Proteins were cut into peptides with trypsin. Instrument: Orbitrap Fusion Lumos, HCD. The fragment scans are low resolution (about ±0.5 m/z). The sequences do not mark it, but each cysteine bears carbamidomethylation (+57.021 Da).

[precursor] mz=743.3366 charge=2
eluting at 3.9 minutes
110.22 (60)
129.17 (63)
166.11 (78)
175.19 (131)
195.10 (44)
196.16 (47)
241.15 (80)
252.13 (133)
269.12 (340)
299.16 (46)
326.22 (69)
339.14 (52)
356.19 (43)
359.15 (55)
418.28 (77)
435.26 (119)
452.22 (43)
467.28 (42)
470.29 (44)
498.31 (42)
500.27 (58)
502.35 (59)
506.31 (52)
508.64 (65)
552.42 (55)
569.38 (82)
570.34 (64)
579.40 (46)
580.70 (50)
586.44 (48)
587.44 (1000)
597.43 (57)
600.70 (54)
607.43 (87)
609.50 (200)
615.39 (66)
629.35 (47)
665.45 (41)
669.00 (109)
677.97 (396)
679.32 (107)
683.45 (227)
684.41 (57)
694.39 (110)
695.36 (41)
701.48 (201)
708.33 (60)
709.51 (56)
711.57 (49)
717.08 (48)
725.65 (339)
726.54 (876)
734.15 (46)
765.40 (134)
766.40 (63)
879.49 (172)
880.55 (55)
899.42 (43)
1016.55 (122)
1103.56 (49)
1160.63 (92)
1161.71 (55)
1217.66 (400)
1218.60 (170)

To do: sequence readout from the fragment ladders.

Precursor m/z = 743.3366, charge = 2+, neutral mass = 1484.659 Da.

Stepping through the y ions from the C-terminus, beginning from water plus a proton (19.018):
y1 175.19: +156.17 = R
y3 435.26: +260.07 = a gap that fits E + M, or F + L/I, or L/I + M(+15.99), or P + Y (order open)
y4 506.31: +71.05 = A
y5 607.43: +101.12 = T
y6 694.39: +86.96 = S
y7 765.40: +71.01 = A
y8 879.49: +114.09 = N
y9 1016.55: +137.06 = H
y10 1103.56: +87.01 = S
y11 1160.63: +57.07 = G
y12 1217.66: +57.03 = G
From: last y ion; to: whole peptide (MH+); difference: 268.01 = a gap that fits H + M (order open)

b ions in order from the N-terminus, measured from a proton (1.007):
b2 269.12: +268.11 = a gap that fits H + M (order open)
b3 326.22: +57.10 = G
b5 470.29: +144.07 = a gap that fits G + S (order open)

That gives <gap 268.11>GGSHNASTA<gap 260.07>R; these steps do not settle the rest.

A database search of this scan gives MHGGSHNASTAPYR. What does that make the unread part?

268.11 Da is MH, whose residues add up to 268.099.
260.07 Da is PY, whose residues add up to 260.116.
Total: 1484.658 Da calculated, 1484.659 Da from the precursor.

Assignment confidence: high
Assigned peaks:
- 110.22: imm(H)
- 175.19: y1
- 241.15: a2
- 252.13: b2-17
- 269.12: b2
- 326.22: b3
- 418.28: y3-17
- 435.26: y3
- 452.22: b5-18
- 470.29: b5
- 506.31: y4
- 552.42: y10^2
- 579.40: a6
- 607.43: y5
- 609.50: y12^2
- 669.00: y13-18^2
- 677.97: y13^2
- 694.39: y6
- 695.36: y6+i
- 765.40: y7
- 766.40: y7+i
- 879.49: y8
- 880.55: y8+i
- 1016.55: y9
- 1103.56: y10
- 1160.63: y11
- 1161.71: y11+i
- 1217.66: y12
- 1218.60: y12+i